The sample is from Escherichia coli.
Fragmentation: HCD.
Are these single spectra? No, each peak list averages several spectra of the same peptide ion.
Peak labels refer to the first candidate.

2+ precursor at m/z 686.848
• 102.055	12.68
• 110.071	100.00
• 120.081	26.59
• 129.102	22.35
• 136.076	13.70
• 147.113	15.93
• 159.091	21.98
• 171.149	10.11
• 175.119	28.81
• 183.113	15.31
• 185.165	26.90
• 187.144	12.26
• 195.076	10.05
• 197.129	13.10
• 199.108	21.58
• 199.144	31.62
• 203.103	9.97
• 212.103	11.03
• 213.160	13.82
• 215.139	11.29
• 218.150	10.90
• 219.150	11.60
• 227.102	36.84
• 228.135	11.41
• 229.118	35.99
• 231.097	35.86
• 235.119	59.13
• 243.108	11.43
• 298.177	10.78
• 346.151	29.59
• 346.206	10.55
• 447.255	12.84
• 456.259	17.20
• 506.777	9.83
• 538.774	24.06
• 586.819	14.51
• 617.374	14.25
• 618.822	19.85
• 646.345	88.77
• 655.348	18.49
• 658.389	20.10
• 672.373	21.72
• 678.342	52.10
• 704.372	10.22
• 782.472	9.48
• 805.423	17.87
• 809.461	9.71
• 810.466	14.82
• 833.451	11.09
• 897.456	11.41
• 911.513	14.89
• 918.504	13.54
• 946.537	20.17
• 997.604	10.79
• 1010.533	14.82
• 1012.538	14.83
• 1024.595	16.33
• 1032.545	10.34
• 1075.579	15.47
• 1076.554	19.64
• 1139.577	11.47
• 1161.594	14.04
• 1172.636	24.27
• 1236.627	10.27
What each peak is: 678.342 is precursor-NH3(2+), 129.102 is y1-H2O, 658.389 is y7, 147.113 is y1, 1161.594 is y11, 102.055 is imm(E), 212.103 is b2, 218.150 is y2, 346.206 is y4, 1032.545 is y10, 195.076 is b2-NH3
Proposed sequence: NPEC(+57.02)TLAQLGAAK (0.90)
Cleavages seen: 6 of 12
From protein: Isocitrate lyase (aceA, P0A9G6)
Position in protein: 40-52
Organism: Escherichia coli
Residues whose order the peaks leave open: N1-P2, C4-L6, A7-L9, G10-A11